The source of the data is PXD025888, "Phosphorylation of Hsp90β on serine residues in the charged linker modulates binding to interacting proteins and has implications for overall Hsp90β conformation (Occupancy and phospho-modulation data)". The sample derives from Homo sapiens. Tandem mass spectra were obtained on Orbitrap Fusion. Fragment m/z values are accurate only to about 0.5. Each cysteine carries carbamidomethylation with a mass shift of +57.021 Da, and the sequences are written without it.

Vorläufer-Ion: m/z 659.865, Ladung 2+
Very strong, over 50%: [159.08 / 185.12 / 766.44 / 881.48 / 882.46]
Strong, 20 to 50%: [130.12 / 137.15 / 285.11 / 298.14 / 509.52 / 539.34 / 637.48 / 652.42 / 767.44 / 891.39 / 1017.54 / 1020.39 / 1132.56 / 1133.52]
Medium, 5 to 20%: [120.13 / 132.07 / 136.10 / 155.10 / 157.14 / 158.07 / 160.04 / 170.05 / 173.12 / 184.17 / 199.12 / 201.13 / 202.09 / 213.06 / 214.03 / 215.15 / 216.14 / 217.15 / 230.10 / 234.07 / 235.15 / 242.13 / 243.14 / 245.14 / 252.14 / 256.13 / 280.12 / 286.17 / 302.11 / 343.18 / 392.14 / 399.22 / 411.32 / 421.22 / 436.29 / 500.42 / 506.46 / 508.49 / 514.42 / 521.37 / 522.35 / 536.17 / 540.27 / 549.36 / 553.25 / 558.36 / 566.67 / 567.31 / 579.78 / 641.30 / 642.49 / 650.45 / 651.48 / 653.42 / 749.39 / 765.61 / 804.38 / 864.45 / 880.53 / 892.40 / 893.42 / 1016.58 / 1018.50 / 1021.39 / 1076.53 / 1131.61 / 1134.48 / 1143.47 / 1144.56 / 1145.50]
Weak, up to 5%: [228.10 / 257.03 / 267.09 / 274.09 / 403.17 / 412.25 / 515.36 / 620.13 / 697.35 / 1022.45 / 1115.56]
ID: WDK[Label:13C(6)15N(2)]DNLQILR[Label:13C(6)15N(4)], 99%
Modified residues: a heavy SILAC label on K3 and a heavy SILAC label on R10 | Theoretical neutral mass: 1317.7160 Da | Share of listed intensity explained: 49% | Protein match: N-alpha-acetyltransferase 15, NatA auxiliary subunit (NAA15, Q9BXJ9) | Residues: 109-118 | Neutral mass: 1317.715 Da
Annotation: y7 at 881.48, y6 at 766.44, y7 iso1 at 882.46, y1 at 185.12, y8^2+ at 509.52, y9 at 1132.56, y8 at 1017.54, y4 at 539.34, y9 iso1 at 1133.52, y5 at 652.42, y6 iso1 at 767.44, b7-NH3 at 891.39, y2 at 298.14, b2-NH3 at 285.11, y3 at 411.32, y8 iso1 at 1018.50, y4 iso1 at 540.27, b7-NH3 iso1 at 892.40, y7-NH3 at 864.45, b3-NH3 at 421.22, b2 at 302.11, y5 iso1 at 653.42, y2-H2O at 280.12, b4 at 553.25, b4-NH3 at 536.17, y4-H2O at 521.37, y6-NH3 at 749.39, a2 at 274.09, y3 iso1 at 412.25, y9-NH3 at 1115.56